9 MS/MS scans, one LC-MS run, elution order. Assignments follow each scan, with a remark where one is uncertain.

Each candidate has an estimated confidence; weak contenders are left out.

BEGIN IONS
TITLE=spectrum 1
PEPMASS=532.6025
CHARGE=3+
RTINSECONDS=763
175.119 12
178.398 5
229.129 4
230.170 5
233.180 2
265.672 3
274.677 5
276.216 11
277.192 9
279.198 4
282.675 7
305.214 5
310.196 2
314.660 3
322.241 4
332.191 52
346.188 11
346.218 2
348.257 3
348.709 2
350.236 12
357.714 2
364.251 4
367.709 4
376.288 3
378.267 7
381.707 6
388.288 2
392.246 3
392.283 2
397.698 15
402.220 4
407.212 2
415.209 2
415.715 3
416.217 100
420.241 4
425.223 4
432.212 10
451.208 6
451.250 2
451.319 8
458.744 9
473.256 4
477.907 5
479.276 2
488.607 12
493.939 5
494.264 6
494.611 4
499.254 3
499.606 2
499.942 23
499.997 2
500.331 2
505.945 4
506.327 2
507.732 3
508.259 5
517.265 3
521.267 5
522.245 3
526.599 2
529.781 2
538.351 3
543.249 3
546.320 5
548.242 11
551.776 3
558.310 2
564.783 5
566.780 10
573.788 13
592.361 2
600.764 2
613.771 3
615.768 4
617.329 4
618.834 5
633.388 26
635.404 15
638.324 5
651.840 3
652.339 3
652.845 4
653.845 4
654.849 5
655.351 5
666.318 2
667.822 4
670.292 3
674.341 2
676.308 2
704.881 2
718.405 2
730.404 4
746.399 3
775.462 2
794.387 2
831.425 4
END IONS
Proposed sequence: [TMTpro]-SRDAS[Phospho]EDK[TMTpro] (45%)
Fragment matches:
y1 +K[TMTpro]	451.319
b1 +[TMTpro]-S	392.246
b2++ +R	274.677
b3++ +D	332.191
b4++ +A	367.709
b5++ +S[Phospho]	451.208
b2-H2O++	265.672
b5-H3PO4++	402.220
a1	364.251
precursor-H3PO4+++	499.942
precursor-H2O+++	526.599
cleaved tag	305.214

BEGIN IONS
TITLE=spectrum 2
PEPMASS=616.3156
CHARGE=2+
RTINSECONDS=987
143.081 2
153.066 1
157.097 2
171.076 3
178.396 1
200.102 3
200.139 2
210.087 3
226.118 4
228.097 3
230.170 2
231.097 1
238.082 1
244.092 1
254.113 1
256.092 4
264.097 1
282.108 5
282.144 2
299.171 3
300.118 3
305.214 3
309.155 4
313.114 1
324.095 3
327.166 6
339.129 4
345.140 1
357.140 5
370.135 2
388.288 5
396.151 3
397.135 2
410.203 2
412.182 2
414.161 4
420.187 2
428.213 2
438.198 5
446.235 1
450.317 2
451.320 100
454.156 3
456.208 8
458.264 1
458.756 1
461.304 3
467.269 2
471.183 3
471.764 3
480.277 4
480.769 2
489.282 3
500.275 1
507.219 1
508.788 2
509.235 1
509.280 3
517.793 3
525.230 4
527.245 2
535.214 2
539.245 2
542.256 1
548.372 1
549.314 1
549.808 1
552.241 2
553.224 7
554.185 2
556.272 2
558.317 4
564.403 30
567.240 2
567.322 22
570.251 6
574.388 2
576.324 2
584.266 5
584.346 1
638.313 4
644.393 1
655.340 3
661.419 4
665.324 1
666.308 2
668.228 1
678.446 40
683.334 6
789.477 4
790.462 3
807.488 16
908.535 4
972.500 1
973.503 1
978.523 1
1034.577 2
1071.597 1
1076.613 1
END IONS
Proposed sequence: unassigned

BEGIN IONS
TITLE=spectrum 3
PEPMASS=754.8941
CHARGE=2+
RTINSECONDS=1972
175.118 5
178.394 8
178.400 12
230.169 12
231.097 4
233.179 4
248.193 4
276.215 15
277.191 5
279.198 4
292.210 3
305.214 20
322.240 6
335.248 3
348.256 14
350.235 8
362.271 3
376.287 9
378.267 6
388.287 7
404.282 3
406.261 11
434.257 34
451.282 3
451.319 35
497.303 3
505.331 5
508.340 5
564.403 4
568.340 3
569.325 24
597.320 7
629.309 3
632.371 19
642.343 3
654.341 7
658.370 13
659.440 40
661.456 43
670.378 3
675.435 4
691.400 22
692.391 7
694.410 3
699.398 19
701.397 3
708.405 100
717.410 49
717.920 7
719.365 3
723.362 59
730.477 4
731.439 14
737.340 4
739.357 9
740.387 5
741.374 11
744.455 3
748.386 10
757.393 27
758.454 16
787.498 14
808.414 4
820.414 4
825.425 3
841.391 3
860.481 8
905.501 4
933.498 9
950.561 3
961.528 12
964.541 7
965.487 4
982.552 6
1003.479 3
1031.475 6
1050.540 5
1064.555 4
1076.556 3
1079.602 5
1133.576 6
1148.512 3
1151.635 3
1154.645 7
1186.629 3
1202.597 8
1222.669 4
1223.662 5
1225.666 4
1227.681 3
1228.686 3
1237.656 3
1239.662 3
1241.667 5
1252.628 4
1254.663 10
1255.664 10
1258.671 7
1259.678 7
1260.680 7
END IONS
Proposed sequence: unassigned

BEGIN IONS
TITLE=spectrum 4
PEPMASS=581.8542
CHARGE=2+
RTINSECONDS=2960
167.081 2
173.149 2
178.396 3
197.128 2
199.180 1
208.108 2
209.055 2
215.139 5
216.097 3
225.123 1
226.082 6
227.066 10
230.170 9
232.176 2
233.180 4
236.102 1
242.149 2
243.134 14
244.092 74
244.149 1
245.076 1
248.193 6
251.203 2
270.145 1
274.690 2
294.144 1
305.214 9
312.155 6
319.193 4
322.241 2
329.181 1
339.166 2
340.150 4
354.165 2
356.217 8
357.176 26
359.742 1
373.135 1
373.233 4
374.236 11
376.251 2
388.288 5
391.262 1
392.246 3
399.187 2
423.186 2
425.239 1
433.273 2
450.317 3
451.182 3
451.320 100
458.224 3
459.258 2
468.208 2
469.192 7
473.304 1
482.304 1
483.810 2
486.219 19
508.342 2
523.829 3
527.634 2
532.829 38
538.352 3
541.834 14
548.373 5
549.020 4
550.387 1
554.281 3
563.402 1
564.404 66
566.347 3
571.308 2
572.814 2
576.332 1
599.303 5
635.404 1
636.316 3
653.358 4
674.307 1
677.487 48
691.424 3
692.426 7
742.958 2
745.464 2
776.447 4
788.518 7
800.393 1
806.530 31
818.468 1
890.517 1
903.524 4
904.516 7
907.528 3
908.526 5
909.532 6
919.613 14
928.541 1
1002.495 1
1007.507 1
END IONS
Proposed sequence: [Acetyl]-ADSGLLLK[TMTpro] (50%)
Fragment matches:
y1 +K[TMTpro]	451.320
y2 +L	564.404
y3 +L	677.487
b4	373.135
b5 +L	486.219
b6 +L	599.303
b5-H2O	468.208
a5	458.224
a6	571.308
cleaved tag	305.214

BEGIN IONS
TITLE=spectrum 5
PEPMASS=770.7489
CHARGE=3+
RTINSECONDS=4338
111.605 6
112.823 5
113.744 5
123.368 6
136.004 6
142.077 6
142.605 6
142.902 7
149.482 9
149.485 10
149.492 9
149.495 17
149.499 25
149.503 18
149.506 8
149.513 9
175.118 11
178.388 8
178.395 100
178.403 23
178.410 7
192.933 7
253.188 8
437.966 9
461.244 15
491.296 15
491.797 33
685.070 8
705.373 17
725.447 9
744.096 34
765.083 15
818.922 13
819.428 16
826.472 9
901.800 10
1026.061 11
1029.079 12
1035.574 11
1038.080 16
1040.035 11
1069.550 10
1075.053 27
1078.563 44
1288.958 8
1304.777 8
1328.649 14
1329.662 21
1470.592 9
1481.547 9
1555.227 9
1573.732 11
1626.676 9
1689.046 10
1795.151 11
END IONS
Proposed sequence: no confident match

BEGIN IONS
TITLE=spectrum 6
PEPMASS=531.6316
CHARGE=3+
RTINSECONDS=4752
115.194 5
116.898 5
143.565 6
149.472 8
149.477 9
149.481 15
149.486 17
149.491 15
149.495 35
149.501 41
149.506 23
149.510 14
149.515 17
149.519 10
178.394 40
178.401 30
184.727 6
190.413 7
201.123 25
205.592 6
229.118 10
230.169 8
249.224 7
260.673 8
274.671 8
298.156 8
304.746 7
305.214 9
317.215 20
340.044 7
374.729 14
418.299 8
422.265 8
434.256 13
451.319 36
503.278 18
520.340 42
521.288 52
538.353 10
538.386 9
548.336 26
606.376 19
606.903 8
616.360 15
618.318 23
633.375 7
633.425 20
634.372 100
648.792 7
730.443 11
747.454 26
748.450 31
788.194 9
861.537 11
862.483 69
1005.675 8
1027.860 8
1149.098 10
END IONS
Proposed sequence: [TMTpro]-ESILDLS[Phospho]K[TMTpro] (99%)
Explained intensity: 54% | Protein match: U6 snRNA-associated Sm-like protein LSm7 (LSM7, Q9UK45) | Protein's organism: Homo sapiens | Order taken from the database: none
Fragment matches:
y1 +K[TMTpro]	451.319
y2 +S[Phospho]	618.318
b1 +[TMTpro]-E	434.256
b2 +S	521.288
b3 +I	634.372
b4 +L	747.454
b5 +D	862.483
y2-H3PO4	520.340
y2-H3PO4++	260.673
y3-H3PO4	633.425
y3-H3PO4++	317.215
y4-H3PO4	748.450
y4-H3PO4++	374.729
y5-H3PO4	861.537
b2-H2O	503.278
b3-H2O	616.360
a3	606.376
SI internal	201.123
LD internal	229.118
cleaved tag	305.214

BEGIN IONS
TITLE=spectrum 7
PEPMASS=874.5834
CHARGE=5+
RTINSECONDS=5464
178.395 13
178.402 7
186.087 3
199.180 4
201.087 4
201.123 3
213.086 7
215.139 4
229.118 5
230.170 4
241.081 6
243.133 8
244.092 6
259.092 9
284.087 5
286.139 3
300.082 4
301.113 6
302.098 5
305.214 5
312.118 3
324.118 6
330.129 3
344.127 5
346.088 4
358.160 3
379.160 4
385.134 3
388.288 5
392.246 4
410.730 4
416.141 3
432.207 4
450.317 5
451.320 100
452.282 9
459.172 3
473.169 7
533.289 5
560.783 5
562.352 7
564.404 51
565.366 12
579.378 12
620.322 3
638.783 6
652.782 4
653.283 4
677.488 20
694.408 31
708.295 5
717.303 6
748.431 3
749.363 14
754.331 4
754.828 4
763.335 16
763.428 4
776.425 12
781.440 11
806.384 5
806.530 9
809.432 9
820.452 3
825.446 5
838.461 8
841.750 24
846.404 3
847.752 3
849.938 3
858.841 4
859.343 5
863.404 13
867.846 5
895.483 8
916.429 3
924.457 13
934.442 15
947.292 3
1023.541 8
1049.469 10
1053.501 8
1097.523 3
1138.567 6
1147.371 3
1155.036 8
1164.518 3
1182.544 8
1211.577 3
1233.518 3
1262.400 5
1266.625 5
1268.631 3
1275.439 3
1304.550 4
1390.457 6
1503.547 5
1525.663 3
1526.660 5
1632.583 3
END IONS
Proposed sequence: no reliable match

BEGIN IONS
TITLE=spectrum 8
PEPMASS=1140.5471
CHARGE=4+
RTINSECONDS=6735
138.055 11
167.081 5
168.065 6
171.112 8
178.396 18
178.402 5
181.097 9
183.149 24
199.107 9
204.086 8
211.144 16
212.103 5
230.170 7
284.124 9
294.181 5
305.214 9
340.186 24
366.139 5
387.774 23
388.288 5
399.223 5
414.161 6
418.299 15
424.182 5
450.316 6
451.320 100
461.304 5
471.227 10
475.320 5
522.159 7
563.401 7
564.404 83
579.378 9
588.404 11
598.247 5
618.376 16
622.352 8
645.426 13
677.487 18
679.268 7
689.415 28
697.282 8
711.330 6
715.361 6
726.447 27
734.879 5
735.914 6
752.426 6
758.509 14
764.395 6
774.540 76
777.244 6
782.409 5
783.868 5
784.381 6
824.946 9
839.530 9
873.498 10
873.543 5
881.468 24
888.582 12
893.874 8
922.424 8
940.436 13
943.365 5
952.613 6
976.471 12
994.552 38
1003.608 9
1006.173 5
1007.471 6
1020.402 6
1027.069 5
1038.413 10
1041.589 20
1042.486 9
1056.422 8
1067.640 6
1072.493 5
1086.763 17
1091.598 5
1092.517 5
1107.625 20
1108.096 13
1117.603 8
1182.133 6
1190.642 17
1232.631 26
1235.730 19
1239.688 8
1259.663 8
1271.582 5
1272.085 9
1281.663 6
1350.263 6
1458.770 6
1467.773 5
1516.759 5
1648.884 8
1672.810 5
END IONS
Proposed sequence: no reliable match

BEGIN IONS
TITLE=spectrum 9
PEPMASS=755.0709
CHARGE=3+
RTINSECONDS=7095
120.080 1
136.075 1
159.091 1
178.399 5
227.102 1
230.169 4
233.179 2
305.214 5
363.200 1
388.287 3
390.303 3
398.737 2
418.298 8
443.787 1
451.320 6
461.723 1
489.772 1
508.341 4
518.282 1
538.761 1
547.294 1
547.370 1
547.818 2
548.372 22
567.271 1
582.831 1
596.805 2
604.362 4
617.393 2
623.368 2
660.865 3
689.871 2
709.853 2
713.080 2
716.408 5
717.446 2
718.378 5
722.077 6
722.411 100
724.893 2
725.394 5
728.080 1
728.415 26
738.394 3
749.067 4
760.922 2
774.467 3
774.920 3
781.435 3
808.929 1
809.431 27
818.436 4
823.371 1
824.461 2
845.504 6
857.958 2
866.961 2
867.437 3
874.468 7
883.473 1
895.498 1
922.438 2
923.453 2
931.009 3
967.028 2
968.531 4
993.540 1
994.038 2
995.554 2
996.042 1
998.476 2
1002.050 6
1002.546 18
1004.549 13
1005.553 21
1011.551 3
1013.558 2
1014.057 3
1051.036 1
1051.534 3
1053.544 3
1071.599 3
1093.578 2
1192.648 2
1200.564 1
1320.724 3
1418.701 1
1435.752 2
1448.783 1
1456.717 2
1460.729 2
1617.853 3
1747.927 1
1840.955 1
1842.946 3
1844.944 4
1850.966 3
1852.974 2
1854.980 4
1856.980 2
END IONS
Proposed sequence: none found

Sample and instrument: The sample was obtained from Homo sapiens. Sample details: extract: phosphopeptide enrichment (Fe-NTA). The digesting enzyme was trypsin. The instrument was Orbitrap Fusion Lumos, and the fragmentation method was HCD.